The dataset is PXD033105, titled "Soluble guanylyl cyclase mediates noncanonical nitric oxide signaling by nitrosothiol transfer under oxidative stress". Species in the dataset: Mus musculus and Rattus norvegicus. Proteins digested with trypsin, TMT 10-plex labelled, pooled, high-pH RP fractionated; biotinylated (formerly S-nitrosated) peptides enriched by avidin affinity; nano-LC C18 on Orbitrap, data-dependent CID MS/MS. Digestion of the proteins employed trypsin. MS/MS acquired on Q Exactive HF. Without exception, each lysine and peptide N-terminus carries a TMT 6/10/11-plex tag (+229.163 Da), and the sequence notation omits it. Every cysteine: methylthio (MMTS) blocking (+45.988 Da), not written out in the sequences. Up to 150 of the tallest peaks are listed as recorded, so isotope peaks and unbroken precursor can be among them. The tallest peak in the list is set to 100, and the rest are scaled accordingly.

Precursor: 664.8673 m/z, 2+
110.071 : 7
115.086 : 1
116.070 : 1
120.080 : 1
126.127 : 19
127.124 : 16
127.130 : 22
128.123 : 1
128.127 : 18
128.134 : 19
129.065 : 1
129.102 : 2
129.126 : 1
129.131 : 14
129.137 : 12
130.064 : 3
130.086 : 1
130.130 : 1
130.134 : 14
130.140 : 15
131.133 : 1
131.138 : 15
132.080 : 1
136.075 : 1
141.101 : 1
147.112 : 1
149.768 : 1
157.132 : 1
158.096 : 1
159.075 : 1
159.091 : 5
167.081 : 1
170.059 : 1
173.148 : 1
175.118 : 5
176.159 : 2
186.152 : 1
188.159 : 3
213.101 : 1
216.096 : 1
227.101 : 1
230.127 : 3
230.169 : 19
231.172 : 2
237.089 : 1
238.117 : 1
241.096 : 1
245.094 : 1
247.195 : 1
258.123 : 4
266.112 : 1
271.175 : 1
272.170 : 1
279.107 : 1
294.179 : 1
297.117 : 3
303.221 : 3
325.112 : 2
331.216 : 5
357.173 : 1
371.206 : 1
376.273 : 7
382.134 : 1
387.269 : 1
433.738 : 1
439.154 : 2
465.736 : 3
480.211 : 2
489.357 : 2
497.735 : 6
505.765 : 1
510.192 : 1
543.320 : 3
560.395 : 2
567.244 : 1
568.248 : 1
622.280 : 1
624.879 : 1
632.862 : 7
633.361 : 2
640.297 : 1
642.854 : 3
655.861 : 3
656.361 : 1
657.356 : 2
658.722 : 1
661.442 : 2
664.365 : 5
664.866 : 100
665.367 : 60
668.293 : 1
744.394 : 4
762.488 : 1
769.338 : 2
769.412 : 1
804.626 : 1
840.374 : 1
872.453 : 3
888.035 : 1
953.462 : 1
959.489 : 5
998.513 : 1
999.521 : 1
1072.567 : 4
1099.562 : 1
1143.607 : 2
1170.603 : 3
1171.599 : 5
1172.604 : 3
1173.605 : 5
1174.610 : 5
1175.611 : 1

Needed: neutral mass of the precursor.
Mass (neutral) 1327.720 Da, computed as (m/z − 1.00728) × 2.

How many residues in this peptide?
8 residues.

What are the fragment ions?
reporter ion 126.13
reporter ion 127.12
reporter ion 127.13
reporter ion 128.12
reporter ion 128.13
reporter ion 128.13
reporter ion 129.13
reporter ion 129.13
reporter ion 129.14
reporter ion 130.13
reporter ion 130.13
reporter ion 130.14
reporter ion 131.13
reporter ion 131.14
whole tag 230.17
whole tag M+1 231.17
a1 303.22
b1 331.22
y1 376.27
b2 480.21
y2 489.36
y3 560.40
b3 567.24
b3 M+1 568.25
a4 640.30
p-H2O²⁺ 655.86
p-H2O²⁺ M+1 656.36
y4 661.44
p²⁺ 664.87
p²⁺ M+1 665.37
b4 668.29
y5 762.49
b5 769.34
b6 840.37
b7 953.46
y7 998.51
y7 M+1 999.52

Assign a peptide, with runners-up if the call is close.
TCSTTALK
P(correct): 99%